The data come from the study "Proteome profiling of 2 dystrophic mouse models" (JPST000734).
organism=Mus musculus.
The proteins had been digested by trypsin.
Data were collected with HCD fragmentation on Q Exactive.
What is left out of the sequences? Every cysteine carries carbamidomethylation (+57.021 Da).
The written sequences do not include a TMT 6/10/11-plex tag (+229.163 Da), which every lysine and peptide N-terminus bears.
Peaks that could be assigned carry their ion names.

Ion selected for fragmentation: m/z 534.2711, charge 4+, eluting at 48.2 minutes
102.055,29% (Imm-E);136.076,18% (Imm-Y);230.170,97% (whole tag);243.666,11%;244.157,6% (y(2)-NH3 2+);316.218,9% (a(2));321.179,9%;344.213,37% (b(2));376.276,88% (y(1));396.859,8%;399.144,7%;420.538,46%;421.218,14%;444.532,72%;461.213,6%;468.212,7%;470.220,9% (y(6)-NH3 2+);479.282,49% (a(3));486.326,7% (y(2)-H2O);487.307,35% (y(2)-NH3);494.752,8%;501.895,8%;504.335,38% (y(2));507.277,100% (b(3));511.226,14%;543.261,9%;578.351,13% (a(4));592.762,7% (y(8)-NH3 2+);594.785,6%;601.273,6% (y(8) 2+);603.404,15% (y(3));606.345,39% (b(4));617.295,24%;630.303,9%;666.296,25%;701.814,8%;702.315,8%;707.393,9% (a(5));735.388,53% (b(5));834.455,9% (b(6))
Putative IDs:
1. GGYVEVVNMDAEVQK plus a calcium ion in place of two protons (+37.947 Da), site not determined (90%)
Source protein: Alanine aminotransferase 1 (Gpt, Q8QZR5)
Location: 324-338
Observed mass: 2133.055 Da